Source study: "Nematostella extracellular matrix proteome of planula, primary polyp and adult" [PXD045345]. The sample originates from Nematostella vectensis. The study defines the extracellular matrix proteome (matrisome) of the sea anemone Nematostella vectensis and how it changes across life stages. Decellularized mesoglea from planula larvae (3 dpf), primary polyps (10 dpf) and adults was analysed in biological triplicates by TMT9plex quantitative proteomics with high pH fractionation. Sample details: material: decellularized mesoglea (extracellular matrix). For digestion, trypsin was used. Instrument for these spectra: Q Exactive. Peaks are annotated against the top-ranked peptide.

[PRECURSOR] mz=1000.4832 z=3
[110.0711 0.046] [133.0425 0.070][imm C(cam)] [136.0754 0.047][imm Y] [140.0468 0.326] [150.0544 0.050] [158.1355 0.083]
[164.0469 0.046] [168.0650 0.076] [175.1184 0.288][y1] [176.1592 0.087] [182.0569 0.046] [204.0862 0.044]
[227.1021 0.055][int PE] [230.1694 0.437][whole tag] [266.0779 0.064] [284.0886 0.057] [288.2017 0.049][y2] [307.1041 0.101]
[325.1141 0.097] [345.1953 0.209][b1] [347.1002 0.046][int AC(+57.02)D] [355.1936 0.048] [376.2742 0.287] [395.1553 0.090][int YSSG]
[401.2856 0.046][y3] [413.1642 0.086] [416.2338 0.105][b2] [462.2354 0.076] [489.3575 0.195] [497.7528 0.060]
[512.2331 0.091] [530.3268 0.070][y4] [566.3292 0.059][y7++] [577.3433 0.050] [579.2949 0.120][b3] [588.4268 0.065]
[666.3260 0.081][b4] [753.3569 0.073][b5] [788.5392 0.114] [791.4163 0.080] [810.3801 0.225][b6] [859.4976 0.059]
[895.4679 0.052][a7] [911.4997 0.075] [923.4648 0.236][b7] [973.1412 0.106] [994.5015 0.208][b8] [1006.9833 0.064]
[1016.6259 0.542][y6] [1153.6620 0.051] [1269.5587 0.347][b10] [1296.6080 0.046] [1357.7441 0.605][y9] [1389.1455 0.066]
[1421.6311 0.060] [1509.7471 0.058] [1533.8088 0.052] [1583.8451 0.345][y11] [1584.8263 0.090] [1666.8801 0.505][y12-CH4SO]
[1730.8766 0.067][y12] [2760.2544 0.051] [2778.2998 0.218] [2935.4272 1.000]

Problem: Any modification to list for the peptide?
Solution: Yes (a TMT 6/10/11-plex tag on the N-terminus, carbamidomethylation on C9, oxidation on M11 and a TMT 6/10/11-plex tag on K17).

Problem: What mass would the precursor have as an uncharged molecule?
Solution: The neutral mass is 2998.428 Da, from (m/z − 1.00728) × 3.

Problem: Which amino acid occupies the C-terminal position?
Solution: R, that is, arginine.

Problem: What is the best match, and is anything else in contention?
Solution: (+229.16)-DAYSSGIAC(+57.02)DM(+15.99)PEPEDK(+229.16)EELIR (confident)

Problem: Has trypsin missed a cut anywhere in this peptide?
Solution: It contains 1, located after K17.

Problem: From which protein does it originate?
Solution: Malic enzyme (NEMVEDRAFT_v1g173675, A7SRZ0), residues 523 to 544.

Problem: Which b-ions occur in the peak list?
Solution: b1, b2, b3, b4, b5, b6, b7, b8 and b10.